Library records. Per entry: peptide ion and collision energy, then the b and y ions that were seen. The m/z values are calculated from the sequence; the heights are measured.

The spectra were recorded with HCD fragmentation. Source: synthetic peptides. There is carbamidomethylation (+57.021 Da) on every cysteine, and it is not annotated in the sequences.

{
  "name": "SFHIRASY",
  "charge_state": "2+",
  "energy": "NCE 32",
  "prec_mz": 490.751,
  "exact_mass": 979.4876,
  "moz": [182.081, 235.108, 269.113, 321.180, 356.698, 372.167, 373.701, 400.214, 447.235, 485.251, 496.251, 609.336, 641.352, 712.389, 746.394, 799.421, 893.463],
  "intensity": [17, 4, 4, 5, 3, 16, 100, 6, 11, 1, 23, 62, 2, 2, 64, 5, 1],
  "ann": ["y1", "b2", "y2", "b5²⁺", "b6²⁺", "b3", "y6²⁺", "b7²⁺", "y7²⁺", "b4", "y4", "y5", "b5", "b6", "y6", "b7", "y7"]
}

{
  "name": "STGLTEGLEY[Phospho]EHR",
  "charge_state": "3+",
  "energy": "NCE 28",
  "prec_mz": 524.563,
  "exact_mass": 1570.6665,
  "moz": [175.119, 189.087, 246.108, 312.178, 359.193, 441.220, 492.203, 556.724, 607.248, 684.250, 692.301, 813.293, 926.377, 983.398, 1112.441, 1213.489],
  "intensity": [30, 65, 13, 7, 7, 12, 41, 32, 100, 49, 84, 70, 25, 71, 13, 9],
  "ann": ["y1", "b2", "b3", "y2", "b4", "y3", "y7²⁺", "y8²⁺", "y9²⁺", "y4", "y11²⁺", "y5", "y6", "y7", "y8", "y9"]
}

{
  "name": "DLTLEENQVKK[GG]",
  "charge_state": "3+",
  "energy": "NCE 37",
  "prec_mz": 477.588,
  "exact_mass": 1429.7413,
  "moz": [229.118, 261.156, 330.166, 389.251, 488.319, 616.378, 730.421, 859.463, 988.506],
  "intensity": [65, 100, 19, 100, 30, 9, 22, 17, 20],
  "ann": ["b2", "y1", "b3", "y2", "y3", "y4", "y5", "y6", "y7"]
}

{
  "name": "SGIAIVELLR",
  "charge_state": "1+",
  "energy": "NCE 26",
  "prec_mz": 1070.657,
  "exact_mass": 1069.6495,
  "moz": [175.119, 258.145, 288.203, 329.182, 401.287, 442.266, 530.330, 541.334, 629.398, 670.377, 783.461, 896.545, 926.603],
  "intensity": [100, 5, 9, 25, 71, 34, 6, 31, 6, 58, 56, 26, 7],
  "ann": ["y1", "b3", "y2", "b4", "y3", "b5", "y4", "b6", "y5", "b7", "b8", "b9", "y8"]
}

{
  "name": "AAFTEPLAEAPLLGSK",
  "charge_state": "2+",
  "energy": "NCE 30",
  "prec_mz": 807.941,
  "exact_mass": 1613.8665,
  "moz": [143.081, 290.150, 291.166, 391.198, 404.250, 520.240, 548.324, 614.387, 685.424, 814.467, 885.504, 998.588, 1095.641, 1224.683, 1325.731],
  "intensity": [3, 9, 7, 9, 3, 7, 24, 26, 16, 14, 17, 6, 100, 9, 6],
  "ann": ["b2", "b3", "y3", "b4", "y4", "b5", "y11²⁺", "y6", "y7", "y8", "y9", "y10", "y11", "y12", "y13"]
}

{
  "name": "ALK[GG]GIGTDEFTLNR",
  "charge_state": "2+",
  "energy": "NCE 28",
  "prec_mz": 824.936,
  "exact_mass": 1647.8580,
  "moz": [175.119, 185.128, 289.162, 402.246, 427.266, 484.288, 503.294, 597.372, 650.362, 654.393, 732.876, 755.441, 779.405, 789.418, 870.468, 894.432, 995.479, 999.511, 1052.501, 1146.579, 1165.585, 1222.606, 1247.627, 1360.711, 1464.744],
  "intensity": [5, 3, 7, 5, 57, 9, 9, 25, 7, 4, 65, 2, 11, 7, 2, 11, 15, 1, 97, 2, 21, 100, 1, 1, 5],
  "ann": ["y1", "b2", "y2", "y3", "b3", "b4", "y4", "b5", "y5", "b6", "y12²⁺", "b7", "y6", "y13²⁺", "b8", "y7", "y8", "b9", "y9", "b10", "y10", "y11", "b11", "b12", "y12"]
}

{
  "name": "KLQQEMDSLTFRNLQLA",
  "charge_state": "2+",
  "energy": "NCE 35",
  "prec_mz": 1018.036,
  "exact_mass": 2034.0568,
  "moz": [203.139, 242.186, 331.198, 370.245, 627.346, 714.426, 758.387, 796.398, 852.941, 861.494, 873.413, 916.970, 962.542, 973.512, 1073.530, 1075.626, 1162.658, 1277.685, 1408.725, 1537.768],
  "intensity": [9, 25, 5, 45, 11, 21, 9, 12, 19, 38, 20, 40, 54, 13, 7, 25, 100, 45, 37, 17],
  "ann": ["y2", "b2", "y3", "b3", "b5", "y6", "b6", "b13²⁺", "b14²⁺", "y7", "b7", "b15²⁺", "y8", "b16²⁺", "b9", "y9", "y10", "y11", "y12", "y13"]
}

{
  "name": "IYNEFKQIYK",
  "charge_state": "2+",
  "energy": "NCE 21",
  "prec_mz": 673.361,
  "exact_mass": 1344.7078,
  "moz": [147.113, 277.155, 310.176, 391.198, 423.260, 462.235, 518.777, 520.240, 535.287, 551.319, 616.819, 667.309, 679.414, 795.404, 826.482, 923.462, 955.525, 1036.546, 1069.568, 1199.609, 1232.631],
  "intensity": [30, 35, 43, 14, 12, 2, 3, 16, 100, 17, 94, 14, 21, 6, 31, 13, 24, 35, 61, 28, 6],
  "ann": ["y1", "b2", "y2", "b3", "y3", "b7²⁺", "b8²⁺", "b4", "y8²⁺", "y4", "y9²⁺", "b5", "y5", "b6", "y6", "b7", "y7", "b8", "y8", "b9", "y9"]
}

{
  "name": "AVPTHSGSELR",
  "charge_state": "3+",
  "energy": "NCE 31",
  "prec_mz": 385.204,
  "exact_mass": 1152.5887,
  "moz": [171.113, 175.119, 288.203, 393.199, 417.246, 443.723, 492.249, 504.278, 561.299, 648.331, 650.326, 785.390, 886.438],
  "intensity": [41, 15, 43, 78, 6, 31, 33, 11, 39, 100, 2, 30, 13],
  "ann": ["b2", "y1", "y2", "y7²⁺", "y3", "y8²⁺", "y9²⁺", "y4", "y5", "y6", "b7", "y7", "y8"]
}

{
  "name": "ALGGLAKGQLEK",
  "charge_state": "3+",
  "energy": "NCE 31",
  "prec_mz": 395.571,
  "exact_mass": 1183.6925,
  "moz": [147.113, 185.128, 242.150, 276.155, 299.171, 351.711, 387.229, 389.239, 443.771, 472.282, 500.793, 517.298, 557.335, 574.320, 668.409, 702.414, 773.452],
  "intensity": [84, 42, 4, 25, 37, 9, 22, 18, 11, 18, 100, 10, 11, 96, 3, 52, 54],
  "ann": ["y1", "b2", "b3", "y2", "b4", "y6²⁺", "y7²⁺", "y3", "y8²⁺", "y9²⁺", "y10²⁺", "y4", "y11²⁺", "y5", "b8", "y6", "y7"]
}

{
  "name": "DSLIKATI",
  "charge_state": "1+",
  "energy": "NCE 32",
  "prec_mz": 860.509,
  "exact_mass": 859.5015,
  "moz": [203.066, 316.150, 429.234, 432.282, 545.366, 557.329, 628.366, 729.414],
  "intensity": [13, 100, 28, 49, 7, 5, 46, 20],
  "ann": ["b2", "b3", "b4", "y4", "y5", "b5", "b6", "b7"]
}